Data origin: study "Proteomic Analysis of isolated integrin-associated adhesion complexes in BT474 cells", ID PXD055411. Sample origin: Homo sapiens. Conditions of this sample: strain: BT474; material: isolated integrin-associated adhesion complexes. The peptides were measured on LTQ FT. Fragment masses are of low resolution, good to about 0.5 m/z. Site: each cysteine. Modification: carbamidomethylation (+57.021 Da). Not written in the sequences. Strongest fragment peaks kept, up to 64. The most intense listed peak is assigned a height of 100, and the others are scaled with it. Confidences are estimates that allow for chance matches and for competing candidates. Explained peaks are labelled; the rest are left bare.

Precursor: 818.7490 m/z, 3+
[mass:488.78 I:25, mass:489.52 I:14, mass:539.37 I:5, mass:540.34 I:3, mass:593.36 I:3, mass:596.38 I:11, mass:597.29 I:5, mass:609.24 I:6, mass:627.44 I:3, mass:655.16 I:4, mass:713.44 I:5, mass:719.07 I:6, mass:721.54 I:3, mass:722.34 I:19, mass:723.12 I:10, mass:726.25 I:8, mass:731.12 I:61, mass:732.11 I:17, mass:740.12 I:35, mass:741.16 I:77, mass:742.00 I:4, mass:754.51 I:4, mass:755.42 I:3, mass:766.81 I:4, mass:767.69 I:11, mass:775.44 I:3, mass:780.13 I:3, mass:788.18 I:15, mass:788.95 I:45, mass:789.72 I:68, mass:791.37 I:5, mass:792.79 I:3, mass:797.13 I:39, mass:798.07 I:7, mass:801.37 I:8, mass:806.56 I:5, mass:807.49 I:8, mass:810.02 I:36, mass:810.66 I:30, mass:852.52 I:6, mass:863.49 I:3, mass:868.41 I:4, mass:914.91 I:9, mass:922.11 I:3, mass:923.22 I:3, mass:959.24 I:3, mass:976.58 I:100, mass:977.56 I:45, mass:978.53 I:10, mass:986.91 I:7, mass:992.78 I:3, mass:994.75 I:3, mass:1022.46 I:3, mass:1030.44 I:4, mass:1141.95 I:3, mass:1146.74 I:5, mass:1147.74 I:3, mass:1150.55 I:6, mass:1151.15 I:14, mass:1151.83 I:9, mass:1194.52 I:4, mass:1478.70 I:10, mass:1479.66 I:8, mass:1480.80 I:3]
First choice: not identified
Measured neutral mass: 2453.225 Da